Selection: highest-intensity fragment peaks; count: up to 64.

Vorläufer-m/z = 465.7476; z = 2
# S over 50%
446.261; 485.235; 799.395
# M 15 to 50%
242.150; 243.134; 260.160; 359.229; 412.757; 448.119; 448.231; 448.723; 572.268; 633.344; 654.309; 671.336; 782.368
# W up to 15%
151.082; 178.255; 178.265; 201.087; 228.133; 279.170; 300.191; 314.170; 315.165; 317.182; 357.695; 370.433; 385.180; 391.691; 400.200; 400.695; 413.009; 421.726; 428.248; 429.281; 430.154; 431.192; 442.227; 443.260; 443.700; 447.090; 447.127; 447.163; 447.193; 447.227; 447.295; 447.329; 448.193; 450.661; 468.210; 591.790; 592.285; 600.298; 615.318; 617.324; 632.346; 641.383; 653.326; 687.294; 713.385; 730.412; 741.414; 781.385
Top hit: AELGNSVQL
Match confidence: 99%
Modified residues: none
Chemical formula: C39H67N11O15
Theoretical neutral mass: 929.4818 Da
Source protein: Fibrocystin-L (PKHD1L1, Q86WI1)
Residues: 69-77
Measured neutral mass: 929.481 Da
Order not fixed by the main ion series: A1-E2, G4-N5
What each peak is:
  201.087 b2+
  228.133 internal VQ
  242.150 y2-H2O+
  243.134 y2-NH3+
  260.160 y2+
  314.170 b3+
  315.165 internal SVQ
  359.229 y3+
  428.248 y4-H2O+
  446.261 y4+
  468.210 b5-NH3+
  485.235 b5+
  572.268 b6+
  600.298 y6-NH3+
  617.324 y6+
  653.326 b7-H2O+
  654.309 b7-NH3+
  671.336 b7+
  713.385 y7-NH3+
  730.412 y7+
  781.385 b8-H2O+
  782.368 b8-NH3+
  799.395 b8+

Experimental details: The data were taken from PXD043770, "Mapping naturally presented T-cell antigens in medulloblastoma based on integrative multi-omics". The analysed material came from Homo sapiens. Measurement was carried out with no protease digestion. Note that the data were acquired on Orbitrap Fusion Lumos with CID fragmentation.